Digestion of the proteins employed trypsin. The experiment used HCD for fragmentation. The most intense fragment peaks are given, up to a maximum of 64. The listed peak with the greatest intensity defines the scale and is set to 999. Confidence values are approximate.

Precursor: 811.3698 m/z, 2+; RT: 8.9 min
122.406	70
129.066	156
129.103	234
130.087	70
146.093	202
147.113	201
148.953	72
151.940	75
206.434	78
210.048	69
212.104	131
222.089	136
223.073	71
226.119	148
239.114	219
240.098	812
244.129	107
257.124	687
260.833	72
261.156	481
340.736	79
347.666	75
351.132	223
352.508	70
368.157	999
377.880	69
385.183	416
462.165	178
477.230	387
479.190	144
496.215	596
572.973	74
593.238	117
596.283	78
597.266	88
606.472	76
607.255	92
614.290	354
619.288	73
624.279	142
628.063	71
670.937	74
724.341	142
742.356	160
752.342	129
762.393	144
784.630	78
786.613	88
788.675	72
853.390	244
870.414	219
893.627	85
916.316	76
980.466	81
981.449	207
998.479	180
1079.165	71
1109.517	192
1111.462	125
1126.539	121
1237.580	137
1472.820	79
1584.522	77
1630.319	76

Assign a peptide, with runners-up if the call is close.
1) [-17.0265]-QQQQQQQQHSENK - near certain, 99%

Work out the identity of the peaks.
[(129.10, "y1-H2O"), (130.09, "y1-NH3"), (147.11, "y1"), (212.10, "a2"), (222.09, "b2-H2O"), (223.07, "b2-NH3"), (240.10, "b2"), (244.13, "y2-NH3"), (257.12, "int QQ"), (261.16, "y2"), (351.13, "b3-NH3"), (368.16, "b3"), (385.18, "int QQQ"), (477.23, "y4"), (479.19, "b4-NH3"), (496.22, "b4"), (596.28, "y5-H2O"), (597.27, "y5-NH3"), (607.26, "b5-NH3"), (614.29, "y5"), (619.29, "y10-NH3++"), (624.28, "b5"), (724.34, "y6-H2O"), (742.36, "y6"), (752.34, "b6"), (853.39, "y7-NH3"), (870.41, "y7"), (980.47, "y8-H2O"), (981.45, "y8-NH3"), (998.48, "y8"), (1109.52, "y9-NH3"), (1126.54, "y9"), (1237.58, "y10-NH3")]